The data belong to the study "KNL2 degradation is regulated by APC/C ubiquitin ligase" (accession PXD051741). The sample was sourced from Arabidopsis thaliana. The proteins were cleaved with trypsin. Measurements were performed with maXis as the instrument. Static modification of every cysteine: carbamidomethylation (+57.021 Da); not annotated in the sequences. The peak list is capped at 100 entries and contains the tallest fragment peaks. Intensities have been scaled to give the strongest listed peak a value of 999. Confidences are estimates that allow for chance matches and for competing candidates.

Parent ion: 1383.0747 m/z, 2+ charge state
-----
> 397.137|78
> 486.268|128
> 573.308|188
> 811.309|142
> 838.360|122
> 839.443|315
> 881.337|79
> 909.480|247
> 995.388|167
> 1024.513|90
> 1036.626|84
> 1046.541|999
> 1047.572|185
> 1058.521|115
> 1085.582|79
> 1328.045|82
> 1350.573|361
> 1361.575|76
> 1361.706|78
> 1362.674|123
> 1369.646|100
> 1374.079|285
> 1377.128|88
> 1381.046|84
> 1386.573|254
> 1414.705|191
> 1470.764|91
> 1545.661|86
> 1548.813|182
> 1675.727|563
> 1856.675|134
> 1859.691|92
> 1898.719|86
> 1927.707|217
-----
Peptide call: M(ox)YQGAGGEAGGPGASGM(ox)DDDAPPASGGAGPK
Reliability: 90%
Mods: oxidation on M1 and oxidation on M17
Molecular formula: C111H169N33O46S2
Monoisotopic mass: 2764.1341 Da
Bonds covered: 8 of 30
Explained peaks: {"y6": 486.268, "y7": 573.308, "b9": 881.337, "y11": 909.480, "b11": 995.388, "y12": 1024.513, "precursor-H2O 2+": 1374.079, "y17": 1545.661, "b20": 1856.675, "b21": 1927.707}